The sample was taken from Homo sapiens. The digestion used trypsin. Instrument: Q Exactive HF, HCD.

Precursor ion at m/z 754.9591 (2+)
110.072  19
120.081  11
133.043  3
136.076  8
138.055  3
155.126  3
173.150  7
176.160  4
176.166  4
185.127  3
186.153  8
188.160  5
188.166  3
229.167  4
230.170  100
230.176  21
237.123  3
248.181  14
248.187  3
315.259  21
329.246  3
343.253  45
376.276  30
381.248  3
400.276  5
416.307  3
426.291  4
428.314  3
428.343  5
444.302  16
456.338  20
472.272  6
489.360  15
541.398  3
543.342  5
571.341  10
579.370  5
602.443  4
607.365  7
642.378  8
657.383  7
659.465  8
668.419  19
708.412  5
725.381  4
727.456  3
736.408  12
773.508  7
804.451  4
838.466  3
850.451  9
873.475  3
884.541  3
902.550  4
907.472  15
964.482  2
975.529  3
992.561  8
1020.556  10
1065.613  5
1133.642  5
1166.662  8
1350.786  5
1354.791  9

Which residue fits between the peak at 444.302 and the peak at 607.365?
Gap 163.063: tyrosine (Y), residue mass 163.063.

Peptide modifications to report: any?
Yes. Present: a TMT 6/10/11-plex tag on the N-terminus and a TMT 6/10/11-plex tag on K9.

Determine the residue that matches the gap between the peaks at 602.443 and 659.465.
The gap is 57.022, which matches glycine (G), residue mass 57.021.

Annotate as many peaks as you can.
y1 +K(tmt): 376.276
y2 +L: 489.360
y3 +L: 602.443
y4 +G: 659.465
y5 +N: 773.508
y6 +E: 902.550
y7 +Y: 1065.613
y8 +T: 1166.662
b1 +(tmt)-L: 343.253
b2 +T: 444.302
b3 +Y: 607.365
b4 +E: 736.408
b5 +N: 850.451
b6 +G: 907.472
b7 +L: 1020.556
b8 +L: 1133.642
y6-H2O: 884.541
b2-H2O: 426.291
a1: 315.259
a2: 416.307
a3: 579.370
a4: 708.412
a7: 992.561
Imm-Y: 136.076
cleaved tag: 230.170

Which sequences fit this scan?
{"(tmt)-LTYENGLLK(tmt)": "99%"}